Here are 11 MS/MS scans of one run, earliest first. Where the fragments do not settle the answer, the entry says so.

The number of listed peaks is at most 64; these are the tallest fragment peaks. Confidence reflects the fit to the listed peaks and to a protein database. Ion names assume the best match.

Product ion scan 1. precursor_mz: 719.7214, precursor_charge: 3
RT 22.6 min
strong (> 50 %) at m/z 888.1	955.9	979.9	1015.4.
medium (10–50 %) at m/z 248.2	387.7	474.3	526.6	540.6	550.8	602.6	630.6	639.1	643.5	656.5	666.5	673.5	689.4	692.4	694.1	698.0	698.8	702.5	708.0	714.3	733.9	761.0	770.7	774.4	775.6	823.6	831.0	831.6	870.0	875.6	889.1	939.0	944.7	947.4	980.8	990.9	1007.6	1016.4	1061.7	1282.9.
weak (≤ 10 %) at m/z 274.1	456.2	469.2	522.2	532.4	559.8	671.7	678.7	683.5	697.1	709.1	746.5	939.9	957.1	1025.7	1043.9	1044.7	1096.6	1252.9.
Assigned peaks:
y2+ +TK 248.2
y4+ +PE 474.3
y6+ +AK 673.5
y7+ +T 774.4
y7++ 387.7
y8+ +T 875.6
y10+ +AN(+0.98) 1061.7
y17++ 831.0
y20++ +AIL 979.9
y21++ +A 1015.4
b11+ 1025.7
b12+ +A 1096.6
b14+ +AN(+0.98) 1282.9
b15++ +T 692.4
b20++ 955.9
y6-NH3+ 656.5
b15-H2O++ 683.5
y12++ or y5+ 602.6
y7+ iso1 775.6
Top hit: KAAILNSANAAAAN(+0.98)TTAKPETK (highly likely)
Explained intensity: 39%; Cleavages seen: 10 of 21; Organism: Eubacterium limosum; Neutral mass: 2156.142 Da

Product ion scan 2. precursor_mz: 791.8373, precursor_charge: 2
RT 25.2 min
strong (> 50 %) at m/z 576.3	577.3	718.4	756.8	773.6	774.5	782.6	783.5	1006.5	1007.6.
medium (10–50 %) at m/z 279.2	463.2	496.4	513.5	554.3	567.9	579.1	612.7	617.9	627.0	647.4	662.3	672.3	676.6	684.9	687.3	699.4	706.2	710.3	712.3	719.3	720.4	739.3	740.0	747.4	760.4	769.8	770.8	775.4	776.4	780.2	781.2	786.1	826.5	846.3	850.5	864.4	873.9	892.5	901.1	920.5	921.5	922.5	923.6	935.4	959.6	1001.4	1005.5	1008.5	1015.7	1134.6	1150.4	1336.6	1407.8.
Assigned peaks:
y6+ 576.3
y7+ +A 647.4
y8+ +A 718.4
y10+ +AM 920.5
b6+ 662.3
b8+ +AM 864.4
b9+ +A 935.4
b10+ +A 1006.5
b12+ +GS 1150.4
b14+ +DA 1336.6
b8-H2O+ 846.3
p-H2O++ 782.6
y10+ iso1 921.5
Top hit: DADC(+57.02)SIAMAAGSDAAR with an M+1 precursor (highly likely)
Explained intensity: 28%; Cleavages seen: 6 of 15; Neutral mass: 1581.660 Da (M+1 peak)

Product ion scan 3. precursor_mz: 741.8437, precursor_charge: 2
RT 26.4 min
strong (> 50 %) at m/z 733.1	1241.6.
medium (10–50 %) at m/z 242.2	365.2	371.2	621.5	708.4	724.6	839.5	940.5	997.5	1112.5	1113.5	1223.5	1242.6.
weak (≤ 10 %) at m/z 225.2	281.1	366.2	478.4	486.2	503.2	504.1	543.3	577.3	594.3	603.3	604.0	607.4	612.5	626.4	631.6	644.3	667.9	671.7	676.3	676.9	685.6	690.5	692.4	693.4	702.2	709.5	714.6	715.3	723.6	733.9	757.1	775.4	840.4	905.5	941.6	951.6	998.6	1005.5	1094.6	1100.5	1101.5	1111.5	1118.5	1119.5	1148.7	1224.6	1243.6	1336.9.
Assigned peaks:
y3+ +SMK 365.2
y4+ +I 478.4
y5+ +E 607.4
y6+ +T 708.4
y7+ +M 839.5
y8+ +T 940.5
y9+ +G 997.5
y10+ +N(+0.98) 1112.5
y11+ +E 1241.6
y11++ 621.5
y12++ +Q 685.6
b2+ +LQ 242.2
b3+ +E 371.2
b4+ +N(+0.98) 486.2
b5+ +G 543.3
b6+ +T 644.3
b7+ +M 775.4
b9+ +TE 1005.5
b10+ +I 1118.5
y6-H2O+ 690.5
y10-H2O+ 1094.6
y11-H2O+ 1223.5
b2-NH3+ 225.2
b6-H2O+ 626.4
b10-H2O+ 1100.5
p-H2O++ 733.1
y3+ iso1 366.2
y6+ iso1 709.5
y7+ iso1 840.4
y8+ iso1 941.6
y9+ iso1 998.6
y10+ iso1 1113.5
b10+ iso1 1119.5
y11+ iso1 1242.6
Top hit: LQEN(+0.98)GTMTEISMK (almost certain)
Explained intensity: 79%; Cleavages seen: 10 of 12; Neutral mass: 1481.673 Da

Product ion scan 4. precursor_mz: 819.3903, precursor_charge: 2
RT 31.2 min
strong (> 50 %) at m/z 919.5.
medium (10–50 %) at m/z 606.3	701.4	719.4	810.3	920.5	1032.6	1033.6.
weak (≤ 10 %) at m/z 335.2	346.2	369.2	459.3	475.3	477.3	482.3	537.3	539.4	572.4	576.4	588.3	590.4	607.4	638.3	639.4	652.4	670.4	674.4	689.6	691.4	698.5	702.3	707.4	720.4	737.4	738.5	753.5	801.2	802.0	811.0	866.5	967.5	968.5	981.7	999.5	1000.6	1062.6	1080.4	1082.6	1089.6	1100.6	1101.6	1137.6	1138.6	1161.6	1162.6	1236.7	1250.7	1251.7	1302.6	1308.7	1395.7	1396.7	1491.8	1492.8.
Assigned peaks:
y3+ +AQK 346.2
y4+ +Q(+0.98) 475.3
y5+ +T 576.4
y6+ +M 707.4
y8+ +PD 919.5
y9+ +L 1032.6
y10+ +E 1161.6
y11+ +F 1308.7
y12+ +S 1395.7
y12++ 698.5
b4+ 477.3
b5+ +E 606.3
b6+ +L 719.4
b9+ +PDM 1062.6
b13+ 1491.8
b4-H2O+ 459.3
b5-H2O+ 588.3
b6-H2O+ 701.4
a6+ 691.4
p-H2O++ 810.3
b5+ iso1 607.4
b6-H2O+ iso1 702.3
b6+ iso1 720.4
y8+ iso1 920.5
y9+ iso1 1033.6
y10+ iso1 1162.6
y12+ iso1 1396.7
b13+ iso1 1492.8
Top hit: IESFELPDMTQ(+0.98)AQK (highly likely); IESFELPDMTQAQ(+0.98)K (less likely)
Explained intensity: 71%; Cleavages seen: 10 of 13; Organism: Eubacterium limosum; Neutral mass: 1636.766 Da

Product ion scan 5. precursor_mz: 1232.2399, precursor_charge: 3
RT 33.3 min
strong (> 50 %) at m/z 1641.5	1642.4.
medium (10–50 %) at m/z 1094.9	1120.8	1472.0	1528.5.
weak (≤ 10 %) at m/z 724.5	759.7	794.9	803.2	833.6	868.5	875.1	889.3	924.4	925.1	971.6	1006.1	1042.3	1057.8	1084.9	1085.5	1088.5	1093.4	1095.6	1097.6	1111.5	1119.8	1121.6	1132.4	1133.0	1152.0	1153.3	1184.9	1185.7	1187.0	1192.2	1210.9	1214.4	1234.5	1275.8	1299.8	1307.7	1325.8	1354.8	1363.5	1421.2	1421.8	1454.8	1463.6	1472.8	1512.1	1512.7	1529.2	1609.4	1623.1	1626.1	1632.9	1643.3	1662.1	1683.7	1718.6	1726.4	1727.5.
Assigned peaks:
y18++ 1006.1
y21++ +AGT 1120.8
y22++ +E 1184.9
y23++ +V 1234.5
y26++ +DEE 1421.2
y27++ +T 1472.0
y28++ +I 1528.5
y30++ +PE 1641.5
y30+++ 1094.9
y32++ +GL 1726.4
b12-H2O+ 1307.7
Top hit: ELGLPEITDEEVEAGTYAN(+0.98)GSQDM(+15.99)PDRDVVADLK with an M+1 precursor (about even)
Neutral mass: 3693.698 Da (M+1 peak)

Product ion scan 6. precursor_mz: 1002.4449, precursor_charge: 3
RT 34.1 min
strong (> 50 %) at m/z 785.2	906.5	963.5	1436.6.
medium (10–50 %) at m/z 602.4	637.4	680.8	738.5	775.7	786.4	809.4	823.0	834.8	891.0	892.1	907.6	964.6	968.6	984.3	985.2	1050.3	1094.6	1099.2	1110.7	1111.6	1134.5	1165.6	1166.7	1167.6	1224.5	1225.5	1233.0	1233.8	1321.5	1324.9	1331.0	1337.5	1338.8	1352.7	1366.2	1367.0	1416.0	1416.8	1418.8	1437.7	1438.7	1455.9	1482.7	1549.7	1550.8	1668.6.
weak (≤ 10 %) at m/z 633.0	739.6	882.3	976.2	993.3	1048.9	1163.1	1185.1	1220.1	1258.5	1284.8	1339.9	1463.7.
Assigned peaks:
y5+ 637.4
y6+ +T 738.5
y8+ +PA 906.5
y9+ +G 963.5
y10+ +F 1110.7
y11+ +D 1225.5
y13+ +DD 1455.9
y14++ +I 785.2
y15++ +V 834.8
y22++ 1220.1
y23++ +E 1284.8
b11+ 1224.5
b12+ +L 1337.5
b13+ +V 1436.6
b14+ +I 1549.7
b14++ 775.7
b19++ 1050.3
b24++ 1331.0
b26++ +AV 1416.0
b7+ or y7+ 809.4
y24++ or b25++ 1366.2
y8+ iso1 907.6
y9+ iso1 964.6
b13+ iso1 1437.7
b14+ iso1 1550.8
Top hit: AMAYEDQN(+0.98)GNELVIDDDFGPATEYAVR with an M+1 precursor (more likely than not); AMAYEDQNGN(+0.98)ELVIDDDFGPATEYAVR with an M+1 precursor (less likely)
Neutral mass: 3004.313 Da (M+1 peak)

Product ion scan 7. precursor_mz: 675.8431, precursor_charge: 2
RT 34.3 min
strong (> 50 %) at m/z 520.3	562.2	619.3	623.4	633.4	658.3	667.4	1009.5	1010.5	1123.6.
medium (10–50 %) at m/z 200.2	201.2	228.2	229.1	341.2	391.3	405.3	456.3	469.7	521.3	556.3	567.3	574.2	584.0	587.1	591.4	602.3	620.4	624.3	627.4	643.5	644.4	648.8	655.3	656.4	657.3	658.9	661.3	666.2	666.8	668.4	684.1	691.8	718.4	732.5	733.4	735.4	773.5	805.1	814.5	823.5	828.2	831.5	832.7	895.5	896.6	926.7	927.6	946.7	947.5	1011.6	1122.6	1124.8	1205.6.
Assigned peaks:
y3+ +EEK 405.3
y4+ +D 520.3
y5+ +I 633.4
y6+ +V 732.5
y7+ +Y 895.5
y8+ +N(+0.98) 1010.5
y9+ +L 1123.6
y9++ 562.2
b2+ +NL 228.2
b3+ +L 341.2
b4+ +N(+0.98) 456.3
b5+ +Y 619.3
b6+ +V 718.4
b7+ +I 831.5
b8+ +D 946.7
b5-NH3+ 602.3
b7-NH3+ 814.5
a2+ 200.2
a5+ 591.4
p-H2O++ 666.8
y4+ iso1 521.3
b5+ iso1 620.4
y6+ iso1 733.4
b7+ iso1 832.7
y8+ iso1 1011.6
y9+ iso1 1124.8
Top hit: NLLN(+0.98)YVIDEEK (highly likely)
Explained intensity: 52%; Cleavages seen: 7 of 10; Organism: Eubacterium limosum; Neutral mass: 1349.672 Da

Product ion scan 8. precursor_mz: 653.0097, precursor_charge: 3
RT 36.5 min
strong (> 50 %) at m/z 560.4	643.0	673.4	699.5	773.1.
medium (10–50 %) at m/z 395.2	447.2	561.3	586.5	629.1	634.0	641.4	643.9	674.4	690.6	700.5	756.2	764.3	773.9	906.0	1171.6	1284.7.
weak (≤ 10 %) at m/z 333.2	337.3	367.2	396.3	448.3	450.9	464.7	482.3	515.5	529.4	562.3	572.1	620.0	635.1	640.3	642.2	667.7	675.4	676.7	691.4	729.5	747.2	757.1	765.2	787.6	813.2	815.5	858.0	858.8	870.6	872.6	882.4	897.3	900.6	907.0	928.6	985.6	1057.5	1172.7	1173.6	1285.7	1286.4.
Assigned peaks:
y3+ +N(+0.98)AK 333.2
y4+ +N 447.2
y5+ +I 560.4
y6+ +I 673.4
y6++ 337.3
y8+ +NL 900.6
y8++ 450.9
y9++ +E 515.5
y13++ 729.5
y14++ +S 773.1
y16++ +GL 858.0
b8+ 815.5
b9+ +L 928.6
b10+ +E 1057.5
b10++ 529.4
b11+ +N 1171.6
b11++ 586.5
b12+ +L 1284.7
b12++ 643.0
b13++ +I 699.5
b14++ +I 756.2
b15++ +N 813.2
b16++ +N(+0.98) 870.6
b4-H2O+ 395.2
b5-H2O+ 482.3
b12-H2O++ 634.0
b13-H2O++ 690.6
b4-H2O+ iso1 396.3
y4+ iso1 448.3
y5+ iso1 561.3
y6+ iso1 674.4
b11+ iso1 1172.7
b12+ iso1 1285.7
Top hit: ELGLSEDALENLIINN(+0.98)AK (more likely than not); ELGLSEDALENLIIN(+0.98)NAK (less likely)
Organism: Eubacterium limosum; Neutral mass: 1956.007 Da

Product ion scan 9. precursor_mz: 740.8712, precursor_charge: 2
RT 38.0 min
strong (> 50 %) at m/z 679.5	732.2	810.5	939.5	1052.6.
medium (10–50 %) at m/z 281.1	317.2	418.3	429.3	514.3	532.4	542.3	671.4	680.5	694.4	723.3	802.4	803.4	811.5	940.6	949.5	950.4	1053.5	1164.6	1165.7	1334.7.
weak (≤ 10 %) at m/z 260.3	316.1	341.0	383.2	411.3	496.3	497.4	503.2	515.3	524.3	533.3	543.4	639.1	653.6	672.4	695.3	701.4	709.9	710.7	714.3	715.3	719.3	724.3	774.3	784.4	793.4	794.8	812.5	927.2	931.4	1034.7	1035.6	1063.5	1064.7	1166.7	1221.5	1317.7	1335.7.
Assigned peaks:
y2+ +LK 260.3
y3+ +G 317.2
y4+ +T 418.3
y5+ +N 532.4
y6+ +F 679.5
y7+ +M 810.5
y8+ +E 939.5
y9+ +L 1052.6
y10+ +L 1165.7
b3+ +N(+0.98)AE 316.1
b4+ +L 429.3
b5+ +L 542.3
b6+ +E 671.4
b7+ +M 802.4
b8+ +F 949.5
b9+ +N 1063.5
b10+ +T 1164.6
b11+ +G 1221.5
b12+ +L 1334.7
y7-NH3+ 793.4
y9-H2O+ 1034.7
b4-H2O+ 411.3
b5-H2O+ 524.3
b7-H2O+ 784.4
b8-H2O+ 931.4
b12-NH3+ 1317.7
a5+ or y5-H2O+ 514.3
p-H2O++ 732.2
y5+ iso1 533.3
b5+ iso1 543.4
b6+ iso1 672.4
y6+ iso1 680.5
b7+ iso1 803.4
y7+ iso1 811.5
y8+ iso1 940.6
b8+ iso1 950.4
y9+ iso1 1053.5
b9+ iso1 1064.7
y10+ iso1 1166.7
b12+ iso1 1335.7
Top hit: N(+0.98)AELLEMFNTGLK (almost certain)
Explained intensity: 87%; Cleavages seen: 10 of 12; Organism: Eubacterium limosum; Neutral mass: 1479.728 Da

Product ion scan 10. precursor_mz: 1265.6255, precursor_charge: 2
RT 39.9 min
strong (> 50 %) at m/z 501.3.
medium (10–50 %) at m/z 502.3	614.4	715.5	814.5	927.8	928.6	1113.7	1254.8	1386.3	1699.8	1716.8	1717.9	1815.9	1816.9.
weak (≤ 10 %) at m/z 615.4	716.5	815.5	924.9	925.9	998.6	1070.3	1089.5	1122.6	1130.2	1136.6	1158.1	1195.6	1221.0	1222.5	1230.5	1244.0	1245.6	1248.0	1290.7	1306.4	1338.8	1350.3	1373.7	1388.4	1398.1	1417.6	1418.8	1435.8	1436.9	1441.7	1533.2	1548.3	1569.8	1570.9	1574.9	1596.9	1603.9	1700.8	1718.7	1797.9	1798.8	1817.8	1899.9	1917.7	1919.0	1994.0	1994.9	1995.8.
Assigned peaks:
y4+ 501.3
y5+ +I 614.4
y6+ +T 715.5
y7+ +V 814.5
y8+ +L 927.8
y9+ +A 998.6
y10+ +D 1113.7
y13+ +DNV 1441.7
y14+ +Q 1569.8
b10+ 1089.5
b13+ +DNV 1417.6
b15+ +DA 1603.9
b16+ +L 1716.8
b17+ +V 1815.9
y11-NH3+ 1195.6
b16-NH3+ 1699.8
b17-H2O+ 1797.9
b17-NH3+ 1798.8
b18-NH3+ 1899.9
a12+ 1290.7
y4+ iso1 502.3
y5+ iso1 615.4
y6+ iso1 716.5
y7+ iso1 815.5
y8+ iso1 928.6
b16-NH3+ iso1 1700.8
b16+ iso1 1717.9
b17+ iso1 1816.9
Top hit: N(+0.98)AQIASDFLQDNVDALVTIPNDR (about even); NAQ(+0.98)IASDFLQDNVDALVTIPNDR (less likely); NAQIASDFLQ(+0.98)DNVDALVTIPNDR (less likely)
Organism: Eubacterium limosum; Neutral mass: 2529.236 Da

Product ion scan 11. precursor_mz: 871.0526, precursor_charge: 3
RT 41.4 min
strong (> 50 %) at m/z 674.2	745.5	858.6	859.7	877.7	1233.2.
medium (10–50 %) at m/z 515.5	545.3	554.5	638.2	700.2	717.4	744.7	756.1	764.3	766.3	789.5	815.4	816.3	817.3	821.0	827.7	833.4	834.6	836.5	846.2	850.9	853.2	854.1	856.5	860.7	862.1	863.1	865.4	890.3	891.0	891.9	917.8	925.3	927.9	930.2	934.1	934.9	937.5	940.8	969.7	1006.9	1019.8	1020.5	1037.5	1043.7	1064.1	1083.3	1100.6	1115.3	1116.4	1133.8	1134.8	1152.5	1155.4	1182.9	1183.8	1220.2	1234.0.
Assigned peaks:
y5+ 545.3
y7+ +AE 745.5
y8+ +I 858.6
y10+ +NA 1043.7
y11+ +G 1100.6
b7+ 833.4
b9+ +GF 1037.5
b10+ +D 1152.5
b13++ +IDM 756.1
b16++ +GNA 877.7
b17++ +I 934.1
b18++ +A 969.7
b22++ 1183.8
b23++ +V 1233.2
b7-H2O+ 815.4
b7-NH3+ 816.3
b9-NH3+ 1020.5
y13++ or y6+ 674.2
y17++ or b8+ 890.3
p-H2O+++ 865.4
b7-NH3+ iso1 817.3
Top hit: DENN(+0.98)EMVGFDIDMGNAIAEELGVK (about even); DEN(+0.98)NEMVGFDIDMGNAIAEELGVK (about even)
Organism: Eubacterium limosum; Neutral mass: 2610.136 Da

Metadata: Species sampled: Eubacterium limosum. The sample: strain: ATCC 8486; genome: CP019962.1; material: cells; treatment: gamma-butyrobetaine as growth substrate; dose: 50 mM; medium: defined anaerobic low salt medium. The peptides come from proteins digested with trypsin. Which instrument? Orbitrap Fusion. Fragment m/z values are accurate only to about 0.5.